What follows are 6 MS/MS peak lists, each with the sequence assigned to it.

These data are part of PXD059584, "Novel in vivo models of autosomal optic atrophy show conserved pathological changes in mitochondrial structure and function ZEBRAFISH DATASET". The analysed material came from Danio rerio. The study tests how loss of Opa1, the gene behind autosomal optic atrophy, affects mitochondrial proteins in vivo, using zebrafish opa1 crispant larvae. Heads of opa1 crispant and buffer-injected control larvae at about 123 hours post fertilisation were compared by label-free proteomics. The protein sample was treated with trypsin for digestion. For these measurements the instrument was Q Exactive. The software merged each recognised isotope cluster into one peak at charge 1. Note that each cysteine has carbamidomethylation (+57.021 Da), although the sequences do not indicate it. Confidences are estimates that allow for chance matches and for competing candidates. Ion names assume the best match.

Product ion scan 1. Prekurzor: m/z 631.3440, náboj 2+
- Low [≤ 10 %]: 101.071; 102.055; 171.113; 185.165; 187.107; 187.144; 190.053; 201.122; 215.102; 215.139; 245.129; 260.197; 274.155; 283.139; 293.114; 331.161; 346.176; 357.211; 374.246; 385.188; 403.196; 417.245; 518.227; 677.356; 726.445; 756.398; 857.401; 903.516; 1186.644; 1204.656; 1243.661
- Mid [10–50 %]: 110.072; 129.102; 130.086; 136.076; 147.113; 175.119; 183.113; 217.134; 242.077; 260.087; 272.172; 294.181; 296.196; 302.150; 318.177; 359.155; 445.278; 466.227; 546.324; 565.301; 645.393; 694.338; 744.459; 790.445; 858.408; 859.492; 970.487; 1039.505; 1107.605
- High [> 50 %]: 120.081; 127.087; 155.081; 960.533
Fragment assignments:
155.081  b2
127.087  a2
120.081  imm. F
960.533  y9
859.492  y8
645.393  y6
546.324  y5
147.113  y1
129.102  y1-H2O
183.113  VT-H2O internal
1107.605  y10
744.459  y7
302.150  b3
130.086  y1-NH3
445.278  y4
217.134  PF-CO internal
187.107  DV-CO internal
201.122  VT internal
274.155  a3
726.445  y7-H2O
385.188  b4-H2O
260.197  y2
1186.644  y11-H2O
518.227  b5
346.176  PFT internal
1204.656  y11
357.211  y3-NH3
403.196  b4
215.102  DV internal
245.129  PF internal
Proposed sequence: GPFTDVVTANLK - high
Bond coverage: 10 of 11 | From protein: VAMP (Vesicle-associated membrane protein)-associated protein A, like isoform X1 (vapal, A0AC58GQ68) | Residues: 20-31 | Neutral mass: 1260.673 Da | Residues whose order the peaks leave open: A9-N10

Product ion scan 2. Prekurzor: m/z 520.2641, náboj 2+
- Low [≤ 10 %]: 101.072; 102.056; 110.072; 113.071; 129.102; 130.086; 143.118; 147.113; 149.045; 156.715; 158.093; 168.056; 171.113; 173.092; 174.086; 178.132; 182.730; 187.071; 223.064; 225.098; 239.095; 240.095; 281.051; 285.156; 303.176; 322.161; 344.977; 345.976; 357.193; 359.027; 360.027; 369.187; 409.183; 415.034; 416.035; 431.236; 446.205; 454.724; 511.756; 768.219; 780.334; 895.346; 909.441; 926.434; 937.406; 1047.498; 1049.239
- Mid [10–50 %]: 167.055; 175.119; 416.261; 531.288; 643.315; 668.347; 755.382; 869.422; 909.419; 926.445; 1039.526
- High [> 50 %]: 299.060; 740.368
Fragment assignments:
1039.526  p
926.445  y8
668.347  y5
531.288  y4
755.382  y6
869.422  y7
175.119  y1
909.419  y8-NH3
416.261  y3
110.072  imm. H
171.113  b2
511.756  p-NH3²⁺
303.176  y2
158.093  y1-NH3
101.072  imm. Q
143.118  a2
454.724  y8-H2O²⁺
285.156  b3
Proposed sequence: LGNSHDLQR - fairly high
Bond coverage: 8 of 8 | From protein: Spectrin alpha chain, non-erythrocytic 1 (sptan1, A0A8M9PQF2) | Residues: 1338-1346 | Neutral mass: 1038.514 Da | Residues whose order the peaks leave open: none

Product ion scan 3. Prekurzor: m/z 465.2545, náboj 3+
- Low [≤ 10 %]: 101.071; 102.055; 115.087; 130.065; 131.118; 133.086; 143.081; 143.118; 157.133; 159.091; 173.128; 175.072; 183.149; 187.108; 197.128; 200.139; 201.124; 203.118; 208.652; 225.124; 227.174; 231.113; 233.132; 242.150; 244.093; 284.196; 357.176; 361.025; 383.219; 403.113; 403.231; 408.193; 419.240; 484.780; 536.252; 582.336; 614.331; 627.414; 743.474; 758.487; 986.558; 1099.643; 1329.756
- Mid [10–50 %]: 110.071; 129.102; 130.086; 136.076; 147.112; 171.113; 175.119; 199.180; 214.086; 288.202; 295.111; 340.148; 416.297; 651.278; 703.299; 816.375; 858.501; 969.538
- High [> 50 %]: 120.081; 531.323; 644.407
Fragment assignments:
120.081  imm. F
531.323  y4
644.407  y5
416.297  y3
295.111  b2
129.102  y1-H2O
651.278  b5
858.501  y7
147.112  y1
969.538  y8-NH3
130.086  y1-NH3
242.150  LQ internal
231.113  b2-CH4SO
357.176  LQD internal
1099.643  y9
408.193  b3
743.474  y6
101.071  imm. Q
208.652  y3²⁺
986.558  y8
536.252  b4
244.093  QD internal
200.139  y3-NH3²⁺
484.780  y8-H2O²⁺
Proposed sequence: FM[+15.9949]LQDVLDLRK - high
Bond coverage: 8 of 10 | From protein: Eukaryotic translation initiation factor 4 gamma 1a isoform X1 (eif4g1a, A0A8M3B020) | Residues: 1000-1010 | Neutral mass: 1392.742 Da | Residues whose order the peaks leave open: F1-M2, L9-R10

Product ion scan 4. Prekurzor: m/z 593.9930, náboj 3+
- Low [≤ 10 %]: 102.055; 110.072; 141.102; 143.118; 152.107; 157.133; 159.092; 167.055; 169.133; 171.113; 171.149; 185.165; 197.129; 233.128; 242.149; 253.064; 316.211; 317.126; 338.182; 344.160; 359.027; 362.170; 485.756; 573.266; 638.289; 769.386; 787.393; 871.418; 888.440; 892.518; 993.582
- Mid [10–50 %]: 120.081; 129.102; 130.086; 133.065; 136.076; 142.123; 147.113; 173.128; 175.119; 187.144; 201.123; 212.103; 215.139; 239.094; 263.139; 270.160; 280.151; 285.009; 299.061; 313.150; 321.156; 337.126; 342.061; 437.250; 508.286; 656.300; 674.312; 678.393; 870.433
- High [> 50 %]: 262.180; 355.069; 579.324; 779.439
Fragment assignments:
579.324  y5
779.439  y7
173.128  TV-CO internal
508.286  y4
870.433  b8-H2O
136.076  imm. Y
678.393  y6
187.144  a2
215.139  b2
201.123  TV internal
175.119  y1
313.150  TPN internal
212.103  PN internal
263.139  VY internal
321.156  y2-NH3
437.250  y3
674.312  PNTPYT internal
871.418  b8-NH3
892.518  y8
888.440  b8
143.118  VA-CO internal
769.386  b7-H2O
344.160  TPY-H2O internal
197.129  b2-H2O
787.393  b7
242.149  VAA internal
338.182  y2
171.113  VA internal
573.266  PNTPY internal
362.170  TPY internal
Proposed sequence: LTPNTPYTITVAAVYR - high
Bond coverage: 10 of 15 | From protein: Collagen alpha-1(XII) chain (col12a1b, A0A8M6YUY1) | Residues: 1816-1831 | Neutral mass: 1778.957 Da | Residues whose order the peaks leave open: L1-T2, P3-Y7

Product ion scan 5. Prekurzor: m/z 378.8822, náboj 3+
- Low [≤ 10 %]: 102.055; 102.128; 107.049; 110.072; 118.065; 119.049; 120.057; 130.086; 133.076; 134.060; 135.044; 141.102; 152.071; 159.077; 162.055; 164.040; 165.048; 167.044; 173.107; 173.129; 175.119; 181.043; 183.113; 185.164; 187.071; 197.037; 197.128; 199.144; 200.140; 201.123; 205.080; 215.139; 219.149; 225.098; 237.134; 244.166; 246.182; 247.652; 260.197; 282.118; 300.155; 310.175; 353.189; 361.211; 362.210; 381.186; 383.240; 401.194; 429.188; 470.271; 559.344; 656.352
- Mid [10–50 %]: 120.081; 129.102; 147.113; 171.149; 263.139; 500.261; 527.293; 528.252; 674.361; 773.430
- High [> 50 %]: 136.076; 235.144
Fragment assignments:
136.076  imm. Y
235.144  VY-CO internal
171.149  a2
674.361  y6
120.081  imm. F
263.139  VY internal
147.113  y1
527.293  y5
129.102  y1-H2O
773.430  y7
199.144  b2
110.072  imm. H
130.086  y1-NH3
429.188  FGSH internal
282.118  GSH internal
383.240  y3
656.352  y6-H2O
381.186  GSHV internal
237.134  HV internal
246.182  y2
225.098  SH internal
362.210  b3
470.271  y4
Proposed sequence: VVYVFGSHVK - high
Bond coverage: 8 of 9 | From protein: GMP synthase [glutamine-hydrolyzing] (gmps, B8JLW8) | Residues: 559-568 | Neutral mass: 1133.625 Da | Residues whose order the peaks leave open: none

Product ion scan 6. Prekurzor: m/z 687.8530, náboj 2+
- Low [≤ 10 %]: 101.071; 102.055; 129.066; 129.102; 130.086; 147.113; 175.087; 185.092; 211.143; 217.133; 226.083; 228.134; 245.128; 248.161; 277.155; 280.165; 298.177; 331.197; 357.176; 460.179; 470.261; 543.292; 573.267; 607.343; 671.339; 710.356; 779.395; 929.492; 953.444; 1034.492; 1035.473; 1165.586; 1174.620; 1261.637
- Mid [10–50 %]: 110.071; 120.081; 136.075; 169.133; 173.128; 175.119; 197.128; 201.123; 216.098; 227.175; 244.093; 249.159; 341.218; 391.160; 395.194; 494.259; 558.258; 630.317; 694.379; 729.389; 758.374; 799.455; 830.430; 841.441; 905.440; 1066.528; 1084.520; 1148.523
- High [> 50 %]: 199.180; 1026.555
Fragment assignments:
199.180  a2
120.081  imm. F
1148.523  y9
136.075  imm. Y
905.440  y7
558.258  y4
227.175  b2
758.374  y6
694.379  y6-CH4SO
841.441  y7-CH4SO
494.259  y4-CH4SO
391.160  NEF internal
395.194  y3
341.218  b3
1034.492  y8
129.102  y1-H2O
248.161  y2
102.055  imm. E
671.339  y5
331.197  y3-CH4SO
357.176  INE internal
130.086  y1-NH3
147.113  y1
607.343  y5-CH4SO
470.261  b4
Proposed sequence: LINEFSIYM[+15.9949]TK - high
Bond coverage: 9 of 10 | From protein: Aspartate aminotransferase, mitochondrial (got2a, Q7SYK7) | Residues: 392-402 | Neutral mass: 1373.691 Da | Residues whose order the peaks leave open: none